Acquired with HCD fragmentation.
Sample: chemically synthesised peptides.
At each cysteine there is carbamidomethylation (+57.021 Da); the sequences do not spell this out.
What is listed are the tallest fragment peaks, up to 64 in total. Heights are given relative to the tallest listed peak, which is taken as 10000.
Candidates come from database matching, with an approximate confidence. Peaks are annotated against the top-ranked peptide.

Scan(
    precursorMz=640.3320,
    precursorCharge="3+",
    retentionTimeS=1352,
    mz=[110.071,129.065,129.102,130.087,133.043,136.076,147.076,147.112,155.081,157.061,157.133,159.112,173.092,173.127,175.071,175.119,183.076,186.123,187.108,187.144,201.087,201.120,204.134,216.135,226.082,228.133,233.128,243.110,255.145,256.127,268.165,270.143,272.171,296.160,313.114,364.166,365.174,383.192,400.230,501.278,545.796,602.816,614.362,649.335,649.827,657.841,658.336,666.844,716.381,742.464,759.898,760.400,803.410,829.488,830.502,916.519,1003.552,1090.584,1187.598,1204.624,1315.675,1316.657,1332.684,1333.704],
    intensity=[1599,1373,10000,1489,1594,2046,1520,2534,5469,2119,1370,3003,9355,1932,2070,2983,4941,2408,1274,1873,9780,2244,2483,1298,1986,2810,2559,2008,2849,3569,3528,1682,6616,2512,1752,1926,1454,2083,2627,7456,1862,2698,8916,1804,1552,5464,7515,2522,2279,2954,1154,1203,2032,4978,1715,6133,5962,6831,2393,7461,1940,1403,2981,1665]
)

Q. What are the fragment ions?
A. 175.12 y1 +R | 272.17 y2 +P | 400.23 y3 +Q | 501.28 y4 +T | 614.36 y5 +L | 829.49 y7 +SK | 916.52 y8 +S | 1003.55 y9 +S | 1090.58 y10 +S | 545.80 y10 2+ | 1204.62 y11 +N | 602.82 y11 2+ | 1332.68 y12 +Q | 666.84 y12 2+ | 716.38 y13 2+ +V | 759.90 y14 2+ +S | 803.41 y15 2+ +S | 201.09 b2 +EA | 255.15 y2-NH3 | 1187.60 y11-NH3 | 657.84 y12-H2O 2+ | 658.34 y12-NH3 2+ | 183.08 b2-H2O | 296.16 b3-H2O | 383.19 b4-H2O | 173.09 a2 | 147.08 int(SS-CO) | 157.06 int(SS-H2O) | 159.11 int(SV-CO) | 175.07 int(SS) | 187.11 int(SV) | 216.14 int(SK) | 228.13 int(VQ) | 243.11 int(QN) | 760.40 y14 2+ isotope

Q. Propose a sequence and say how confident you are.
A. EAISSVQNSSSSKLTQPR
Match probability: 99%
Not ruled out: none found